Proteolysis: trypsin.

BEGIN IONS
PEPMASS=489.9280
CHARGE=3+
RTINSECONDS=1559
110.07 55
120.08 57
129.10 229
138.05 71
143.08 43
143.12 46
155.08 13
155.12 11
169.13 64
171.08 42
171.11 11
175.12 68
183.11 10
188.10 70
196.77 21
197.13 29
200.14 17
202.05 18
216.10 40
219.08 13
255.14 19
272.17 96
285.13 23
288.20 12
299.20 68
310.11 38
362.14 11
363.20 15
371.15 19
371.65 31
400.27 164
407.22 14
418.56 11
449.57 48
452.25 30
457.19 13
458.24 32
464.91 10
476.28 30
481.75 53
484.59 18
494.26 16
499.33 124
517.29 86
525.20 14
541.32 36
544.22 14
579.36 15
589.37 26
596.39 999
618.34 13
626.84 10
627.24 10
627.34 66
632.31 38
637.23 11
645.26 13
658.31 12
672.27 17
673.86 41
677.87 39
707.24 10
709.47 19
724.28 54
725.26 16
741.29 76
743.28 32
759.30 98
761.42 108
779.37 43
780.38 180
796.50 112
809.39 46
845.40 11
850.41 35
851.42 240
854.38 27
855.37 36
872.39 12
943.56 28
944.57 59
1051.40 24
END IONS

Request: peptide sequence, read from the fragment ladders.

Precursor m/z = 489.9280, charge = 3+, neutral mass = 1466.762 Da.

y series, reading in from the C-terminus, initial value water plus a proton (19.018):
y1 175.12: +156.10 = R
y2 272.17: +97.05 = P
y3 400.27: +128.10 = K
y4 499.33: +99.06 = V
y5 596.39: +97.06 = P
y6 709.47: +113.08 = L/I
y7 796.50: +87.03 = S
y8 943.56: +147.06 = F
From the last y ion up to MH+: 524.21 = an unresolved gap

b series, reading in from the N-terminus, initial value a proton (1.007):
b2 216.10: +215.09 = possibly N + T, or Q + S (order not shown)
b(n) 525.20: +309.10 = an unresolved gap
b(n) 672.27: +147.07 = F
b(n) 759.30: +87.03 = S
b(n) 872.39: +113.09 = L/I

The steps fix [215.09 Da][309.10 Da]FSLPVKPR, where a mass stands for residues that they leave open. I and L are not distinguished.

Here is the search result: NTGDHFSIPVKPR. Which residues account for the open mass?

215.09: NT, 215.091 by calculation
309.10: GDH, 309.107 by calculation
Whole peptide: calculated 1466.763 Da, measured 1466.762.

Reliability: 0.99
Annotated peaks: y5 (596.39), y3 (400.27), y4 (499.33), y7 (796.50), b7 (759.30), y2 (272.17), b7-H2O (741.29), a2 (188.10), y1 (175.12), int(PV-CO) (169.13), imm. F (120.08), imm. H (110.07), b2 (216.10), int(GDH) (310.11), b7-NH3²⁺ (371.65), int(PV) (197.13), y8 (943.56), b8-H2O (854.38), int(HF) (285.13), b7-H2O²⁺ (371.15), y2-NH3 (255.14), y6 (709.47), b6 (672.27), y5-NH3 (579.36), b5 (525.20), b8 (872.39), y11²⁺ (626.84)